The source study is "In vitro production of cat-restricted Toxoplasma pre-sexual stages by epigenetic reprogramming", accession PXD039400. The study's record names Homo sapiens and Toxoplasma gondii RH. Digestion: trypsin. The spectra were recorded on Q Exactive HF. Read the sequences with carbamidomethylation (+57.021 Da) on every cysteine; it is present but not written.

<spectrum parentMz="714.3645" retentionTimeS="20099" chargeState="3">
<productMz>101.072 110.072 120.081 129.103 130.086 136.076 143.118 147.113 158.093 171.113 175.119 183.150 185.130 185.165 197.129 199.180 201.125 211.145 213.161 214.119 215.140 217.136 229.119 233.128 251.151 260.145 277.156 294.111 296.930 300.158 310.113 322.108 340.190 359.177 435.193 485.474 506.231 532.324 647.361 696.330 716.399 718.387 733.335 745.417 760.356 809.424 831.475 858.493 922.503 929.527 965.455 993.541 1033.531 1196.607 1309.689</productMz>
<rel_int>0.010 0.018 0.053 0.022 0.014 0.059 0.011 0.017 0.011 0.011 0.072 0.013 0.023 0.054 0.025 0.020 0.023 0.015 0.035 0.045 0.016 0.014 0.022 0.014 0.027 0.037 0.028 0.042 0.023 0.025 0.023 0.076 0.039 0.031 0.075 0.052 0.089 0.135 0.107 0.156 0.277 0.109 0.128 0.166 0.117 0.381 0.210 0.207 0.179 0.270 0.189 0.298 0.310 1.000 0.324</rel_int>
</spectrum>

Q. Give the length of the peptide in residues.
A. 18 residues.

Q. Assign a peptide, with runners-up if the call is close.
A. VLYFGDHLYSDLADLMLR
Posterior probability: 0.99

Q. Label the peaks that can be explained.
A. Imm-H (110.072) | Imm-F (120.081) | Imm-Y (136.076) | y1-NH3 (158.093) | y1 (175.119) | int(LA) (185.130) | a2 (185.165) | int(DL-CO) (201.125) | b2 (213.161) | int(DL) (229.119) | int(HL) (251.151) | int(LY) (277.156) | int(DLA) (300.158) | int(GDH) (310.113) | y4 (532.324) | y5 (647.361) | y6 (718.387) | y7 (831.475) | y9 (1033.531) | y10 (1196.607) | y11 (1309.689)

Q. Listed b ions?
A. b2.

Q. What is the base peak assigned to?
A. m/z 1196.607: y10, the last 10 residues (YSDLADLMLR), charge 1+.

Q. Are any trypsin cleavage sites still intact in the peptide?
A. It has none.

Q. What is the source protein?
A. 5'-nucleotidase domain-containing protein 2 (NT5DC2, Q9H857, Homo sapiens), residues 353 to 370.